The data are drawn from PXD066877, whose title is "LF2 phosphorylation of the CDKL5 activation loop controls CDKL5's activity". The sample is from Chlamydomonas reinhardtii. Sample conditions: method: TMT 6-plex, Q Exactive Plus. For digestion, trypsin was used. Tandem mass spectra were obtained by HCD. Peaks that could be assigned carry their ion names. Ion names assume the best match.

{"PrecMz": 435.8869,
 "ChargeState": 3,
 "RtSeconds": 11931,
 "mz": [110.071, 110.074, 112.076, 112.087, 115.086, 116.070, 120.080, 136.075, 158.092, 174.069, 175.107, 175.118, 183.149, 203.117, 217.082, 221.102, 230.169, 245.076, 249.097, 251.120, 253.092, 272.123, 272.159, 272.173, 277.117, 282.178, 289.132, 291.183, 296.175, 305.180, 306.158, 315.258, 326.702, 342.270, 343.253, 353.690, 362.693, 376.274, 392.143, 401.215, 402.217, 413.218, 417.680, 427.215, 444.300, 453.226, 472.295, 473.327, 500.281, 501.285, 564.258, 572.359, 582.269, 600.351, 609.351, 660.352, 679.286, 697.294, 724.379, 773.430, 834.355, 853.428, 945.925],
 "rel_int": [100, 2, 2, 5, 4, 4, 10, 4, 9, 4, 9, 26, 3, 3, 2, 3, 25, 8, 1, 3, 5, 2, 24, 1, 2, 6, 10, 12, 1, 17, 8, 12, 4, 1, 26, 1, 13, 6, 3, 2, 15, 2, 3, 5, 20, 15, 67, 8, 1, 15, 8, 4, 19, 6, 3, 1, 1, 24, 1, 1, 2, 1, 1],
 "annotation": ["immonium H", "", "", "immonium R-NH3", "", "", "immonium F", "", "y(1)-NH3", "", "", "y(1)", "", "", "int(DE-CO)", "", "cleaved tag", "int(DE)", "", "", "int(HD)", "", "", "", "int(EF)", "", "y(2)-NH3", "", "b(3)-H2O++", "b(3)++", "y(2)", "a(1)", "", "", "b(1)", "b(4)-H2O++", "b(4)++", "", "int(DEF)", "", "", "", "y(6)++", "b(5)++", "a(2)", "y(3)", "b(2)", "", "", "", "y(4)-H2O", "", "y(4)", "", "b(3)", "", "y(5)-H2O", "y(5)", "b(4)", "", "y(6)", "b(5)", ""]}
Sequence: (tmt)-LEHDEFMR - near certain, 99%
PTMs: a TMT 6/10/11-plex tag on the N-terminus
Elemental formula: C54[13C]4H89N14[15N]O17S
Mass error: +0.2 ppm
Intensity explained: 75%
Bond coverage: 7 of 7
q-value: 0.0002
Species: Chlamydomonas reinhardtii